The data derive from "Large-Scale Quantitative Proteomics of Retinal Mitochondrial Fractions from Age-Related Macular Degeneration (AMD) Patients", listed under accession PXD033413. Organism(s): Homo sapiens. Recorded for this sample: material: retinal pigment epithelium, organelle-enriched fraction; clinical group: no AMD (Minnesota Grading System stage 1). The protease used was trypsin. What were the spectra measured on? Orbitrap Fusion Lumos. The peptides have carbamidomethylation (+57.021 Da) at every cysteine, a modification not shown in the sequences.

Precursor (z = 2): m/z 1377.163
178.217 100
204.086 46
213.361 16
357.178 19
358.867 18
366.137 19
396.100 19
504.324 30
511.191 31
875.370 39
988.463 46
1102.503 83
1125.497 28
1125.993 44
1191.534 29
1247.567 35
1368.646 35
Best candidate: [-17.0265]-QFDHLNHLNPDKFESTDLDMLIK (90%)
PTMs: cyclisation to pyroglutamate on the N-terminus; Formula: C123H185N31O39S; Calculated monoisotopic mass: 2752.3167 Da; Backbone bonds with an ion: 6 of 22; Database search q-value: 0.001; Taxon: Homo sapiens; Order not fixed by the main ion series: Q1-H4, L5-H7, P10-D19, M20-L21, I22-K23
Assigned peaks:
- y4, 504.324
- b4, 511.191
- b7, 875.370
- b8, 988.463
- b9, 1102.503
- b19++, 1125.497
- b21++, 1247.567
- p-NH3++, 1368.646
- b19++ M+1, 1125.993